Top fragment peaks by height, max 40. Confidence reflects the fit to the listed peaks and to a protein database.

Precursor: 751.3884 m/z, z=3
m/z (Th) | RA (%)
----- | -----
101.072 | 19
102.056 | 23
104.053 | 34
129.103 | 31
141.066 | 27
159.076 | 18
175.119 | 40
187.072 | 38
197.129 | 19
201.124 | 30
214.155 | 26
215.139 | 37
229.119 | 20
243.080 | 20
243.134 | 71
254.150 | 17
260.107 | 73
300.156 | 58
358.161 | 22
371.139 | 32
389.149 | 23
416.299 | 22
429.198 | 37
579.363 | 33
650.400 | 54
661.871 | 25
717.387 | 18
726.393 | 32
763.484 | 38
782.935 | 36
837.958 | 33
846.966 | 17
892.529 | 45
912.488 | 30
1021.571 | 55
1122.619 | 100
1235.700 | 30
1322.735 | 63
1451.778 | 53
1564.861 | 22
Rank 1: no peptide assigned
Precursor neutral mass: 2251.143 Da

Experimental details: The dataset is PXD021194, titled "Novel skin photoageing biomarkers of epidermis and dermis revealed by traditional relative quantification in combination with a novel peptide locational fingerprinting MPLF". The sample was sourced from Homo sapiens. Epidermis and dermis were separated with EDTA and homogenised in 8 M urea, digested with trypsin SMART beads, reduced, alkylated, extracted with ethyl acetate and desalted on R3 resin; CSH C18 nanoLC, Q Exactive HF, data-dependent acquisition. The sample: material: skin epidermis. The protein sample was treated with trypsin for digestion. Fragmentation type: HCD.